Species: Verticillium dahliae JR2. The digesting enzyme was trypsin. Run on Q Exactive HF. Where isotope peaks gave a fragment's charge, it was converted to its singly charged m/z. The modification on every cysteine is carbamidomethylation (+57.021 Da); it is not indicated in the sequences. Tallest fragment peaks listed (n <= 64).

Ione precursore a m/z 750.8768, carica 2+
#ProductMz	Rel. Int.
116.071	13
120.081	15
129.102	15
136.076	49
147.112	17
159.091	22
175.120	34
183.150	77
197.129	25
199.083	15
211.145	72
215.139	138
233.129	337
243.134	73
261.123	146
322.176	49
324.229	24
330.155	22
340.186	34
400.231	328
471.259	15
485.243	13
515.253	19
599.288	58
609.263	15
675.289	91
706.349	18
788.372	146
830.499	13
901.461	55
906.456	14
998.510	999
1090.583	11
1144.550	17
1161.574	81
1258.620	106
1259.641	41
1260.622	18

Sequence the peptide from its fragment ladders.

Given a precursor m/z of 750.8768 and a charge of 2+, the neutral mass equals 1499.739 Da.

From the C-terminus, the y series, with water plus one proton (19.018) as its origin:
y1 175.120: +156.102 = R
y3 400.231: +225.111 = a gap (could be P + Q, in either order)
y4 515.253: +115.022 = D
y5 675.289: +160.036 = C(+57.02)
y6 788.372: +113.083 = L/I
y7 901.461: +113.089 = L/I
y8 998.510: +97.049 = P
y9 1161.574: +163.064 = Y
y10 1258.620: +97.046 = P
What remains between the final y ion and the whole peptide (MH+)? 242.13 = a gap (could be E + L/I, or K + N, in either order)

We read the b series from the N-terminus, starting from a proton (1.007):
b2 243.134: +242.127 = a gap (could be E + L/I, or K + N, in either order)
b3 340.186: +97.052 = P

These steps get as far as {242.127}PYPLLCD{225.111}R, leaving the gaps open. L is written for L/I.

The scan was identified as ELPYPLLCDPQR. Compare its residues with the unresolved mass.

242.127 Da is EL, whose residues add up to 242.127.
225.111 Da is PQ, whose residues add up to 225.111.
Peptide mass: 1499.744 Da (calculated).

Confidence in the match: very high, 99%
Assigned peaks: immonium Y (136.076), y1 (175.120), int(LP-CO) (183.150), int(LP) (211.145), a2 (215.139), int(PY-CO) (233.129), b2 (243.134), int(PY) (261.123), b3-H2O (322.176), int(PLL) (324.229), b3 (340.186), y3 (400.231), int(LPYP) (471.259), b4-H2O (485.243), y4 (515.253), int(PLLCD) (599.288), y5 (675.289), y6 (788.372), y7 (901.461), y8 (998.510), y9-NH3 (1144.550), y9 (1161.574), y10 (1258.620)